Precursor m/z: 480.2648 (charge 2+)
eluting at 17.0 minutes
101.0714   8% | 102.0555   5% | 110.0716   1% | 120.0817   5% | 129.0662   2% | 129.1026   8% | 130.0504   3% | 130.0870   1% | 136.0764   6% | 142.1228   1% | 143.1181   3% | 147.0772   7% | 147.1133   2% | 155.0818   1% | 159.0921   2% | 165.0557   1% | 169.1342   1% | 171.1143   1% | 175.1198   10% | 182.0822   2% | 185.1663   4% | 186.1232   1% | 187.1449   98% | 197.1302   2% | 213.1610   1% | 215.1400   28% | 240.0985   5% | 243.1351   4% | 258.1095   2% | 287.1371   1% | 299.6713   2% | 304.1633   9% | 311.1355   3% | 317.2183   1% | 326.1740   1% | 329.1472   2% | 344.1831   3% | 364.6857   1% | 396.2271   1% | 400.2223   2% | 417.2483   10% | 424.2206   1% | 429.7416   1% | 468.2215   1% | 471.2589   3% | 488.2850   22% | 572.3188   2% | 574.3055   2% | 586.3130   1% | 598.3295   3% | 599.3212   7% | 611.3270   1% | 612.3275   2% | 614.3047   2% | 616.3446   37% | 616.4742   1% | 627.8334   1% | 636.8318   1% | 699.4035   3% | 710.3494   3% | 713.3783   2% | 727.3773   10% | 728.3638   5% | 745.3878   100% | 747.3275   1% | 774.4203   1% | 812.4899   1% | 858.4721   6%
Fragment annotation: y1 +R = 175.1198; y2 +E = 304.1633; y3 +I = 417.2483; y4 +A = 488.2850; y5 +Q = 616.3446; y6 +E = 745.3878; y7 +L = 858.4721; y7²⁺ = 429.7416; b2 +TL = 215.1400; b3 +E = 344.1831; y2-NH3 = 287.1371; y3-NH3 = 400.2223; y5-H2O = 598.3295; y5-NH3 = 599.3212; y5-H2O²⁺ = 299.6713; y6-H2O = 727.3773; y6-NH3 = 728.3638; y6-NH3²⁺ = 364.6857; b2-H2O = 197.1302; b3-H2O = 326.1740; a2 = 187.1449; precursor-H2O²⁺ = 471.2589; int EQ-H2O = 240.0985; int LE = 243.1351; int EQ = 258.1095; int EQA-H2O = 311.1355; int EQA = 329.1472; imm. Q = 101.0714; imm. E = 102.0555
Match: TLEQAIER
Estimated confidence: likely, 80%
Competing matches: TIEQAIER - unlikely, 20%
I/L variants: identical fragment masses.

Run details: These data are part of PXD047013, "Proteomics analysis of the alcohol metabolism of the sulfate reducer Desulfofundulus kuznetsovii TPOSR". Biological source: Desulfofundulus sp. TPOSR. Enzyme: trypsin. The instrument in this experiment was Orbitrap Exploris 480; ions were fragmented by HCD.